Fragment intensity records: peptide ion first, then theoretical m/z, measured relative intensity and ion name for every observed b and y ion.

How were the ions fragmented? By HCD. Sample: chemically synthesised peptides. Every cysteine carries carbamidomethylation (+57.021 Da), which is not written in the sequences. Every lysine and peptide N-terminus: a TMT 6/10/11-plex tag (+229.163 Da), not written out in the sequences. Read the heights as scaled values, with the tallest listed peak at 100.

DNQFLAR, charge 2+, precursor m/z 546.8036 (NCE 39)
peak(175.119, 87) <y1>
peak(246.156, 10) <y2>
peak(345.197, 29) <b1>
peak(359.240, 8) <y3>
peak(459.240, 15) <b2>
peak(506.309, 10) <y4>
peak(587.299, 100) <b3>
peak(634.367, 7) <y5>
peak(734.367, 90) <b4>
peak(748.410, 71) <y6>
peak(847.451, 43) <b5>
peak(918.488, 21) <b6>

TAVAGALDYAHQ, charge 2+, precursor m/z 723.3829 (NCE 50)
peak(147.076, 26) <y1>
peak(284.135, 31) <y2>
peak(331.218, 68) <b1>
peak(355.172, 2) <y3>
peak(402.255, 100) <b2>
peak(501.323, 59) <b3>
peak(572.361, 30) <b4>
peak(629.382, 54) <b5>
peak(700.419, 28) <b6>
peak(813.503, 4) <b7>
peak(928.530, 16) <b8>

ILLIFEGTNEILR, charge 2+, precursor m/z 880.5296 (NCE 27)
peak(175.119, 31) <y1>
peak(288.203, 5) <y2>
peak(343.254, 100) <b1>
peak(401.287, 20) <y3>
peak(456.338, 74) <b2>
peak(530.330, 4) <y4>
peak(569.422, 95) <b3>
peak(644.373, 7) <y5>
peak(682.506, 87) <b4>
peak(709.406, 2) <y12++>
peak(745.420, 9) <y6>
peak(802.442, 72) <y7>
peak(829.575, 32) <b5>
peak(931.484, 34) <y8>
peak(958.617, 59) <b6>
peak(1015.639, 7) <b7>
peak(1078.553, 93) <y9>
peak(1116.687, 8) <b8>
peak(1191.637, 66) <y10>
peak(1230.729, 3) <b9>
peak(1304.721, 56) <y11>
peak(1359.772, 17) <b10>
peak(1417.805, 71) <y12>
peak(1472.856, 10) <b11>
peak(1585.940, 14) <b12>

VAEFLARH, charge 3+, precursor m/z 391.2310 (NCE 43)
peak(156.077, 51) <y1>
peak(312.178, 5) <y2>
peak(329.239, 96) <b1>
peak(383.215, 37) <y3>
peak(400.276, 100) <b2>
peak(496.299, 19) <y4>
peak(529.318, 71) <b3>
peak(643.367, 4) <y5>
peak(676.387, 5) <b4>

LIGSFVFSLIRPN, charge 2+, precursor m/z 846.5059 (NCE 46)
peak(133.061, 4) <y1>
peak(230.114, 43) <y2>
peak(343.254, 100) <b1>
peak(386.215, 5) <y3>
peak(456.338, 24) <b2>
peak(473.279, 4) <y8++>
peak(499.299, 3) <y4>
peak(513.360, 18) <b3>
peak(600.392, 44) <b4>
peak(612.383, 3) <y5>
peak(699.415, 5) <y6>
peak(747.460, 51) <b5>
peak(846.529, 32) <b6>
peak(945.552, 2) <y8>
peak(993.597, 8) <b7>
peak(1080.629, 5) <b8>
peak(1236.674, 3) <y11>
peak(1349.758, 3) <y12>

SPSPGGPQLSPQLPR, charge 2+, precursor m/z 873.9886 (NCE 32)
peak(175.119, 5) <y1>
peak(272.172, 21) <y2>
peak(317.202, 100) <b1>
peak(385.256, 6) <y3>
peak(414.255, 2) <b2>
peak(501.287, 44) <b3>
peak(513.314, 1) <y4>
peak(518.301, 3) <y9++>
peak(610.367, 27) <y5>
peak(623.849, 45) <y12++>
peak(655.361, 8) <b5>
peak(667.365, 6) <y13++>
peak(697.399, 23) <y6>
peak(712.383, 14) <b6>
peak(715.891, 23) <y14++>
peak(810.483, 10) <y7>
peak(937.494, 11) <b8>
peak(1035.595, 14) <y9>
peak(1050.578, 14) <b9>
peak(1092.616, 9) <y10>
peak(1137.610, 25) <b10>
peak(1149.637, 9) <y11>
peak(1246.690, 44) <y12>
peak(1333.722, 9) <y13>
peak(1362.721, 6) <b12>
peak(1430.775, 79) <y14>
peak(1475.806, 8) <b13>

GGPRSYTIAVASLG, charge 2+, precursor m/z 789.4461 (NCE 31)
peak(189.123, 9) <y2>
peak(276.155, 5) <y3>
peak(347.193, 3) <y4>
peak(474.759, 2) <b7++>
peak(517.298, 5) <y6>
peak(531.301, 9) <b8++>
peak(566.819, 50) <b9++>
peak(616.353, 73) <b10++>
peak(651.872, 91) <b11++>
peak(695.388, 100) <b12++>
peak(751.930, 17) <b13++>
peak(1061.594, 4) <b8>
peak(1132.631, 11) <b9>
peak(1231.700, 8) <b10>
peak(1302.737, 9) <b11>
peak(1389.769, 7) <b12>